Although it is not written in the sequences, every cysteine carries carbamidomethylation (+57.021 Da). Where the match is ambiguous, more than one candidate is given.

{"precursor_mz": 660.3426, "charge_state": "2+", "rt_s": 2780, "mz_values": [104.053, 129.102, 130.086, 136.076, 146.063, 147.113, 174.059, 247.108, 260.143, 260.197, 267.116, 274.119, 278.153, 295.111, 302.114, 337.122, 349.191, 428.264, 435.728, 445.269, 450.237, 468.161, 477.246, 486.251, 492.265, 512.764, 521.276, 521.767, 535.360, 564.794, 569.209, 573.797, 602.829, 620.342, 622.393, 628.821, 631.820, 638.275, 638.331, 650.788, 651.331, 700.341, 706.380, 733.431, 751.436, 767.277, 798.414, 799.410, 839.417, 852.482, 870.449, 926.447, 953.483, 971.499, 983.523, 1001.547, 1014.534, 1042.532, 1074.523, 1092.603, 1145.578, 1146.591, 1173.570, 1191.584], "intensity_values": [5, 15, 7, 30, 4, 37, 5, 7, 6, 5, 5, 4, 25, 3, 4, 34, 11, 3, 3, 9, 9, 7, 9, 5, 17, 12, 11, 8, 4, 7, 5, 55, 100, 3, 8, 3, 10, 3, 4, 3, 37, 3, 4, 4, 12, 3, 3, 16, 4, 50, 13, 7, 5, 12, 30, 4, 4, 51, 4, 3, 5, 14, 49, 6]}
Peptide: DWERLVATAMK
P(correct): 99%
Elemental formula: C58H94N16O17S | Precursor error: +0.2 ppm | Share of listed intensity explained: 53% | Neutral mass: 1318.671 Da | Order taken from the database: none
Fragment ions: y1 = 147.113 | y2 = 278.153 | y3 = 349.191 | y4 = 450.237 | y5 = 521.276 | y6 = 620.342 | y7 = 733.431 | y8 2+ = 445.269 | y10 2+ = 602.829 | b2 = 302.114 | b5 = 700.341 | b6 = 799.410 | b7 = 870.449 | b7 2+ = 435.728 | b8 = 971.499 | b8 2+ = 486.251 | b9 = 1042.532 | b9 2+ = 521.767 | b10 = 1173.570 | y1-H2O = 129.102 | y1-NH3 = 130.086 | y2-H2O = 260.143 | y9-NH3 = 1001.547 | b8-H2O = 953.483 | b8-H2O 2+ = 477.246 | b9-H2O 2+ = 512.764 | a2 = 274.119 | a9 = 1014.534 | a10 = 1145.578 | Imm-M = 104.053

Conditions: Experimental condition: run type: standard. The method of fragmentation was HCD. Sample: chemically synthesised peptides.